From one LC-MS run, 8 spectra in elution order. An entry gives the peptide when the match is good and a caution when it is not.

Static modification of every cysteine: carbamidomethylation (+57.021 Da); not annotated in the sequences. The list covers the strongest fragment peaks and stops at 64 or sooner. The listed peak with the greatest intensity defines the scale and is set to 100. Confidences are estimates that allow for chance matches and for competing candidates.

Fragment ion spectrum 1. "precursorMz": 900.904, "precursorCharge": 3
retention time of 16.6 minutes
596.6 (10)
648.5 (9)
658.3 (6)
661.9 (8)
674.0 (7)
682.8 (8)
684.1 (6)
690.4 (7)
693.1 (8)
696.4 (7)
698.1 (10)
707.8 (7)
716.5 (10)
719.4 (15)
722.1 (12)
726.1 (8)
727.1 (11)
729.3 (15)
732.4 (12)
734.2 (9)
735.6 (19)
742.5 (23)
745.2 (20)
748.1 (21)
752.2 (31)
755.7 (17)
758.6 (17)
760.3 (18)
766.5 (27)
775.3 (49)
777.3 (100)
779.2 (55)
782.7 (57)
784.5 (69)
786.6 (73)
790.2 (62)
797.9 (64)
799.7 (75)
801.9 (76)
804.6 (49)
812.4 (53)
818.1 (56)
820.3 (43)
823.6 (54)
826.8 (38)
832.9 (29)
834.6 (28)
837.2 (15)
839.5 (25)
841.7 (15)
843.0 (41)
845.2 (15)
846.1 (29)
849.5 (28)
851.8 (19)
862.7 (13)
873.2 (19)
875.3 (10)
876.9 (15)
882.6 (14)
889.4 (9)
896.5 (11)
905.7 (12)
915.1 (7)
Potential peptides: unidentified

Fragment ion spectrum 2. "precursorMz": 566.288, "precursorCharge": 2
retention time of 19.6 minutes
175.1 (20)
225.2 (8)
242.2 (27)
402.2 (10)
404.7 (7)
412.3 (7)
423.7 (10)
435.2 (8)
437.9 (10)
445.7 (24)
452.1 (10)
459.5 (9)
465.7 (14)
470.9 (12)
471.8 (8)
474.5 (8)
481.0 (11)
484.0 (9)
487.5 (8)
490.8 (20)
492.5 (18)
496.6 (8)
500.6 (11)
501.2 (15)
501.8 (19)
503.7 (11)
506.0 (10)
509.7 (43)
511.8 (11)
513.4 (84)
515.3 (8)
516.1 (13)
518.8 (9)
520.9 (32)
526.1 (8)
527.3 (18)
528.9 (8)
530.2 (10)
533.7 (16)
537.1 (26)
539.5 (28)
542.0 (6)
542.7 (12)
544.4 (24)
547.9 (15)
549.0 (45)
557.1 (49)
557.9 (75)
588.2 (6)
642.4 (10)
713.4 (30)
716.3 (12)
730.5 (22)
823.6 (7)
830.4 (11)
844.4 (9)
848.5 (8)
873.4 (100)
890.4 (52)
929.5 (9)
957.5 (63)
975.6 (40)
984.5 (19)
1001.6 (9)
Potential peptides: {"LQCGENVRR": "90%"}
Fragment matches:
175.1 (20) (y1)
225.2 (8) (b2-NH3)
242.2 (27) (b2)
402.2 (10) (b3)
404.7 (7) (unassigned)
412.3 (7) (y3-H2O)
423.7 (10) (unassigned)
435.2 (8) (unassigned)
437.9 (10) (unassigned)
445.7 (24) (unassigned)
452.1 (10) (unassigned)
459.5 (9) (unassigned)
465.7 (14) (unassigned)
470.9 (12) (unassigned)
471.8 (8) (unassigned)
474.5 (8) (unassigned)
481.0 (11) (unassigned)
484.0 (9) (unassigned)
487.5 (8) (unassigned)
490.8 (20) (unassigned)
492.5 (18) (unassigned)
496.6 (8) (unassigned)
500.6 (11) (unassigned)
501.2 (15) (unassigned)
501.8 (19) (unassigned)
503.7 (11) (unassigned)
506.0 (10) (unassigned)
509.7 (43) (y8++)
511.8 (11) (unassigned)
513.4 (84) (unassigned)
515.3 (8) (unassigned)
516.1 (13) (unassigned)
518.8 (9) (unassigned)
520.9 (32) (unassigned)
526.1 (8) (unassigned)
527.3 (18) (y4-NH3)
528.9 (8) (unassigned)
530.2 (10) (unassigned)
533.7 (16) (unassigned)
537.1 (26) (unassigned)
539.5 (28) (unassigned)
542.0 (6) (unassigned)
542.7 (12) (unassigned)
544.4 (24) (y4)
547.9 (15) (unassigned)
549.0 (45) (unassigned)
557.1 (49) (p-H2O++)
557.9 (75) (unassigned)
588.2 (6) (b5)
642.4 (10) (unassigned)
713.4 (30) (y6-NH3)
716.3 (12) (unassigned)
730.5 (22) (y6)
823.6 (7) (unassigned)
830.4 (11) (unassigned)
844.4 (9) (unassigned)
848.5 (8) (unassigned)
873.4 (100) (y7-NH3)
890.4 (52) (y7)
929.5 (9) (a8)
957.5 (63) (b8)
975.6 (40) (unassigned)
984.5 (19) (unassigned)
1001.6 (9) (unassigned)

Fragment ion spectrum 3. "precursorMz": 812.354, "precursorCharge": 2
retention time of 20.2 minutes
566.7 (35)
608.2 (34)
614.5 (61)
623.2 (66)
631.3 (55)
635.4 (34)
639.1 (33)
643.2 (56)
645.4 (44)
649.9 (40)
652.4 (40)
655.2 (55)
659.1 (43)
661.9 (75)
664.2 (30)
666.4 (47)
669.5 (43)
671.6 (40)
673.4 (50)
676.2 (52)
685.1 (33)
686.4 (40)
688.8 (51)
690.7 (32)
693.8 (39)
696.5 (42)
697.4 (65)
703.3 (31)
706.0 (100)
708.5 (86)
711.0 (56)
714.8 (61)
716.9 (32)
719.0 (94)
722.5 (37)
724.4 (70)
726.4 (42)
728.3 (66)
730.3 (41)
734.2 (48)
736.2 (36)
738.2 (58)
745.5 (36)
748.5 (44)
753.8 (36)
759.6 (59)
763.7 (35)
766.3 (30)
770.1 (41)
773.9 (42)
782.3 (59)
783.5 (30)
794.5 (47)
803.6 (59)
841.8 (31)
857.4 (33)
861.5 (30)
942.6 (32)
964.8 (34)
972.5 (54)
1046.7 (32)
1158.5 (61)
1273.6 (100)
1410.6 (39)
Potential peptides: unknown

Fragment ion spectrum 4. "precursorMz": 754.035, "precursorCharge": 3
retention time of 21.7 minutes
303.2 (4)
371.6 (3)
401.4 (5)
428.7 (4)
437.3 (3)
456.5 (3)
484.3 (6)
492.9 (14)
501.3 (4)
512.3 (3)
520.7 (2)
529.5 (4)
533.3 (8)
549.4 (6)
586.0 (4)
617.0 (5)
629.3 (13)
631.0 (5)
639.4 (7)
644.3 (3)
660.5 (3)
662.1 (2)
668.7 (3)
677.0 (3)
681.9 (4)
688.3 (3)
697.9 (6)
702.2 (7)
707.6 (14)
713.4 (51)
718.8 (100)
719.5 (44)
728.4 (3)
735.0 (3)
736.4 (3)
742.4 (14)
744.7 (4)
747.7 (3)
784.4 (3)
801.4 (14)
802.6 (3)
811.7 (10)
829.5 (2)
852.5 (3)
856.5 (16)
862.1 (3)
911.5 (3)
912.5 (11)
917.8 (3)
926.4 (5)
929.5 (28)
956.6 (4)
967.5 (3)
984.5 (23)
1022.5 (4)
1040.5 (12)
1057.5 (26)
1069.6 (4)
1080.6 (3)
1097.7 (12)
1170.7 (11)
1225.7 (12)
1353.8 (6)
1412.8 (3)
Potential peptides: not identified

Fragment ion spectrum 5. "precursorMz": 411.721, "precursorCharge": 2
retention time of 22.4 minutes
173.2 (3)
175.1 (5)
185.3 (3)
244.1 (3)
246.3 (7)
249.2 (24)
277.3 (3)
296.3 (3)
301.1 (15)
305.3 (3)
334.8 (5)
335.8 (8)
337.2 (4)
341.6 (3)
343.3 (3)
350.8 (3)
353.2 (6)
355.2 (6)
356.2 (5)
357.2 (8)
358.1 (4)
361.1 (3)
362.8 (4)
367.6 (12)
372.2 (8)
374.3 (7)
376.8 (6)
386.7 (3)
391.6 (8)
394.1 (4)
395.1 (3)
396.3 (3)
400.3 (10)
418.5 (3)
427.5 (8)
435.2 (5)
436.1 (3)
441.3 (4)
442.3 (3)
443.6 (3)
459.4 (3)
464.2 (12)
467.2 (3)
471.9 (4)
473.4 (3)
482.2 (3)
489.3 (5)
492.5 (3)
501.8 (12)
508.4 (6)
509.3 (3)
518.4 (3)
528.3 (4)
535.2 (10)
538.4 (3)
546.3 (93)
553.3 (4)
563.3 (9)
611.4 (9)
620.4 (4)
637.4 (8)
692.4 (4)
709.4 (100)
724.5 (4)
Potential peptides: {"IYGDQVK": "85%", "something else": "15%"}
Fragment matches:
173.2 (3) (unassigned)
175.1 (5) (unassigned)
185.3 (3) (unassigned)
244.1 (3) (unassigned)
246.3 (7) (y2)
249.2 (24) (a2)
277.3 (3) (b2)
296.3 (3) (unassigned)
301.1 (15) (unassigned)
305.3 (3) (unassigned)
334.8 (5) (unassigned)
335.8 (8) (unassigned)
337.2 (4) (unassigned)
341.6 (3) (unassigned)
343.3 (3) (unassigned)
350.8 (3) (unassigned)
353.2 (6) (unassigned)
355.2 (6) (unassigned)
356.2 (5) (unassigned)
357.2 (8) (unassigned)
358.1 (4) (unassigned)
361.1 (3) (unassigned)
362.8 (4) (unassigned)
367.6 (12) (unassigned)
372.2 (8) (unassigned)
374.3 (7) (y3)
376.8 (6) (unassigned)
386.7 (3) (unassigned)
391.6 (8) (unassigned)
394.1 (4) (unassigned)
395.1 (3) (unassigned)
396.3 (3) (unassigned)
400.3 (10) (unassigned)
418.5 (3) (unassigned)
427.5 (8) (unassigned)
435.2 (5) (unassigned)
436.1 (3) (unassigned)
441.3 (4) (unassigned)
442.3 (3) (unassigned)
443.6 (3) (unassigned)
459.4 (3) (unassigned)
464.2 (12) (unassigned)
467.2 (3) (unassigned)
471.9 (4) (unassigned)
473.4 (3) (unassigned)
482.2 (3) (unassigned)
489.3 (5) (y4)
492.5 (3) (unassigned)
501.8 (12) (unassigned)
508.4 (6) (unassigned)
509.3 (3) (unassigned)
518.4 (3) (unassigned)
528.3 (4) (y5-H2O)
535.2 (10) (unassigned)
538.4 (3) (unassigned)
546.3 (93) (y5)
553.3 (4) (unassigned)
563.3 (9) (unassigned)
611.4 (9) (unassigned)
620.4 (4) (unassigned)
637.4 (8) (unassigned)
692.4 (4) (unassigned)
709.4 (100) (y6)
724.5 (4) (unassigned)

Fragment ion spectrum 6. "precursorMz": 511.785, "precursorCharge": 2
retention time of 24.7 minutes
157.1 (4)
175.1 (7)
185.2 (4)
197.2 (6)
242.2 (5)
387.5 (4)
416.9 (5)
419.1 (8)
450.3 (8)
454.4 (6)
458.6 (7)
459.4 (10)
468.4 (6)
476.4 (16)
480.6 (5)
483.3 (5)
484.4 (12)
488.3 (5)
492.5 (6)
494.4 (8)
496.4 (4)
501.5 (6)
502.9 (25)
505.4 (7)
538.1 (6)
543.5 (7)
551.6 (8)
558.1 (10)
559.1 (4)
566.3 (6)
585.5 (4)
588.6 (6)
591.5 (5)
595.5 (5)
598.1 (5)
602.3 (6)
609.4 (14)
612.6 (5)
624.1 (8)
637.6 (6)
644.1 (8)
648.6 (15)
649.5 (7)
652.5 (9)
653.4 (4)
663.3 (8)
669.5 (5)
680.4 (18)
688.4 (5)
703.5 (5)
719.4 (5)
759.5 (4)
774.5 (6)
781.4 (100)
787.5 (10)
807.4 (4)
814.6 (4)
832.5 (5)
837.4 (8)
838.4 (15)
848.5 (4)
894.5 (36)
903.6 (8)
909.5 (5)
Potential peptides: {"KITAAFTDR": "95%"}
Fragment matches:
157.1 (4) (y1-H2O)
175.1 (7) (y1)
185.2 (4) (unassigned)
197.2 (6) (unassigned)
242.2 (5) (b2)
387.5 (4) (unassigned)
416.9 (5) (unassigned)
419.1 (8) (unassigned)
450.3 (8) (unassigned)
454.4 (6) (unassigned)
458.6 (7) (unassigned)
459.4 (10) (unassigned)
468.4 (6) (b5-NH3)
476.4 (16) (unassigned)
480.6 (5) (unassigned)
483.3 (5) (unassigned)
484.4 (12) (unassigned)
488.3 (5) (unassigned)
492.5 (6) (unassigned)
494.4 (8) (unassigned)
496.4 (4) (unassigned)
501.5 (6) (unassigned)
502.9 (25) (p-H2O++)
505.4 (7) (unassigned)
538.1 (6) (unassigned)
543.5 (7) (unassigned)
551.6 (8) (unassigned)
558.1 (10) (unassigned)
559.1 (4) (unassigned)
566.3 (6) (unassigned)
585.5 (4) (unassigned)
588.6 (6) (unassigned)
591.5 (5) (unassigned)
595.5 (5) (unassigned)
598.1 (5) (unassigned)
602.3 (6) (unassigned)
609.4 (14) (y5)
612.6 (5) (unassigned)
624.1 (8) (unassigned)
637.6 (6) (unassigned)
644.1 (8) (unassigned)
648.6 (15) (unassigned)
649.5 (7) (unassigned)
652.5 (9) (unassigned)
653.4 (4) (unassigned)
663.3 (8) (y6-NH3)
669.5 (5) (unassigned)
680.4 (18) (y6)
688.4 (5) (unassigned)
703.5 (5) (unassigned)
719.4 (5) (unassigned)
759.5 (4) (unassigned)
774.5 (6) (unassigned)
781.4 (100) (y7)
787.5 (10) (unassigned)
807.4 (4) (unassigned)
814.6 (4) (unassigned)
832.5 (5) (unassigned)
837.4 (8) (unassigned)
838.4 (15) (unassigned)
848.5 (4) (b8)
894.5 (36) (y8)
903.6 (8) (unassigned)
909.5 (5) (unassigned)

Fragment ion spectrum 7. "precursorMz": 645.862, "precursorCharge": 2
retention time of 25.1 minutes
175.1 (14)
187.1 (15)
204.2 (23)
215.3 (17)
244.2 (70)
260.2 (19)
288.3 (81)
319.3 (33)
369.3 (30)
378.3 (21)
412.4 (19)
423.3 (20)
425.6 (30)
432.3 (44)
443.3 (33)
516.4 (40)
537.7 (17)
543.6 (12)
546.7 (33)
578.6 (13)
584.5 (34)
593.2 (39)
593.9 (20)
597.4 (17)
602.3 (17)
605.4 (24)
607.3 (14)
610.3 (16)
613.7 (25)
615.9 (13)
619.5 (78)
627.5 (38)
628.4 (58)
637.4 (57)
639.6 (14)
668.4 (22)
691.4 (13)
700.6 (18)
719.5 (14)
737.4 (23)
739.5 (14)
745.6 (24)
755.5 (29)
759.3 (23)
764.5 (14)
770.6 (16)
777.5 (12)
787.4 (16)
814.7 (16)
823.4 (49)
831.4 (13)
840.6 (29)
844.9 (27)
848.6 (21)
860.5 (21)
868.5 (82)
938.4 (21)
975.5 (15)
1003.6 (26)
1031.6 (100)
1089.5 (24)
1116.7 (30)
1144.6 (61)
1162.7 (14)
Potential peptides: {"RASQPQSIYLK": "80%", "something else": "20%"}
Fragment matches:
175.1 (14) (unassigned)
187.1 (15) (unassigned)
204.2 (23) (unassigned)
215.3 (17) (unassigned)
244.2 (70) (unassigned)
260.2 (19) (y2)
288.3 (81) (unassigned)
319.3 (33) (unassigned)
369.3 (30) (unassigned)
378.3 (21) (unassigned)
412.4 (19) (unassigned)
423.3 (20) (y3)
425.6 (30) (unassigned)
432.3 (44) (unassigned)
443.3 (33) (b4)
516.4 (40) (b9++)
537.7 (17) (unassigned)
543.6 (12) (unassigned)
546.7 (33) (unassigned)
578.6 (13) (unassigned)
584.5 (34) (unassigned)
593.2 (39) (unassigned)
593.9 (20) (unassigned)
597.4 (17) (unassigned)
602.3 (17) (unassigned)
605.4 (24) (y5-H2O)
607.3 (14) (unassigned)
610.3 (16) (unassigned)
613.7 (25) (unassigned)
615.9 (13) (unassigned)
619.5 (78) (unassigned)
627.5 (38) (unassigned)
628.4 (58) (unassigned)
637.4 (57) (unassigned)
639.6 (14) (unassigned)
668.4 (22) (b6)
691.4 (13) (unassigned)
700.6 (18) (unassigned)
719.5 (14) (unassigned)
737.4 (23) (b7-H2O)
739.5 (14) (unassigned)
745.6 (24) (unassigned)
755.5 (29) (b7)
759.3 (23) (unassigned)
764.5 (14) (unassigned)
770.6 (16) (unassigned)
777.5 (12) (unassigned)
787.4 (16) (unassigned)
814.7 (16) (unassigned)
823.4 (49) (unassigned)
831.4 (13) (unassigned)
840.6 (29) (a8)
844.9 (27) (unassigned)
848.6 (21) (y7)
860.5 (21) (unassigned)
868.5 (82) (b8)
938.4 (21) (unassigned)
975.5 (15) (unassigned)
1003.6 (26) (a9)
1031.6 (100) (b9)
1089.5 (24) (unassigned)
1116.7 (30) (unassigned)
1144.6 (61) (b10)
1162.7 (14) (unassigned)

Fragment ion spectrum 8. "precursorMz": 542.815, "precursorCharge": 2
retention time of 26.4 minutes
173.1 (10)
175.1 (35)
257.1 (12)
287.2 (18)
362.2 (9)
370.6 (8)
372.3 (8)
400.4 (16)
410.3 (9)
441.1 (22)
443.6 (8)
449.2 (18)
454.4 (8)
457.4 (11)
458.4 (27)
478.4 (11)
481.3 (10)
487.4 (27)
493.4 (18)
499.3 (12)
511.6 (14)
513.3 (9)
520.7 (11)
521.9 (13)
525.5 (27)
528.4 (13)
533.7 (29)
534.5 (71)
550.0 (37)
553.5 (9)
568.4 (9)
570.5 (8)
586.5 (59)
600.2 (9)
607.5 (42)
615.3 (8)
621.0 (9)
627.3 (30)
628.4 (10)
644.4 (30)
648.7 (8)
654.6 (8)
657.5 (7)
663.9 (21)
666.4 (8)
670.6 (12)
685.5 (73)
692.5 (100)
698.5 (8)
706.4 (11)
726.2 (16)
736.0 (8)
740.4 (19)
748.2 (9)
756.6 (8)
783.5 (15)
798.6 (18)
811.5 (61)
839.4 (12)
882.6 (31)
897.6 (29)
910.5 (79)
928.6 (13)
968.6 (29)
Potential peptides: {"LQSRTVAPGR": "25%", "SRTNAPALVR": "15%", "something else": "60%"}
The fragments do not clearly separate these candidates.
Fragment matches under the best match:
173.1 (10) (unassigned)
175.1 (35) (y1)
257.1 (12) (unassigned)
287.2 (18) (unassigned)
362.2 (9) (unassigned)
370.6 (8) (unassigned)
372.3 (8) (unassigned)
400.4 (16) (y4)
410.3 (9) (unassigned)
441.1 (22) (unassigned)
443.6 (8) (unassigned)
449.2 (18) (unassigned)
454.4 (8) (unassigned)
457.4 (11) (a4)
458.4 (27) (unassigned)
478.4 (11) (unassigned)
481.3 (10) (unassigned)
487.4 (27) (unassigned)
493.4 (18) (unassigned)
499.3 (12) (y5)
511.6 (14) (unassigned)
513.3 (9) (unassigned)
520.7 (11) (unassigned)
521.9 (13) (unassigned)
525.5 (27) (unassigned)
528.4 (13) (unassigned)
533.7 (29) (unassigned)
534.5 (71) (unassigned)
550.0 (37) (unassigned)
553.5 (9) (unassigned)
568.4 (9) (b5-H2O)
570.5 (8) (unassigned)
586.5 (59) (b5)
600.2 (9) (y6)
607.5 (42) (unassigned)
615.3 (8) (unassigned)
621.0 (9) (unassigned)
627.3 (30) (unassigned)
628.4 (10) (unassigned)
644.4 (30) (unassigned)
648.7 (8) (unassigned)
654.6 (8) (unassigned)
657.5 (7) (a6)
663.9 (21) (unassigned)
666.4 (8) (unassigned)
670.6 (12) (unassigned)
685.5 (73) (b6)
692.5 (100) (unassigned)
698.5 (8) (unassigned)
706.4 (11) (unassigned)
726.2 (16) (unassigned)
736.0 (8) (unassigned)
740.4 (19) (unassigned)
748.2 (9) (unassigned)
756.6 (8) (y7 or b7)
783.5 (15) (unassigned)
798.6 (18) (unassigned)
811.5 (61) (unassigned)
839.4 (12) (unassigned)
882.6 (31) (unassigned)
897.6 (29) (unassigned)
910.5 (79) (b9)
928.6 (13) (unassigned)
968.6 (29) (unassigned)

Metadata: Digested with trypsin. Mass spectrometer used: Orbitrap Fusion Lumos. Expect fragment mass errors of up to 0.5 m/z.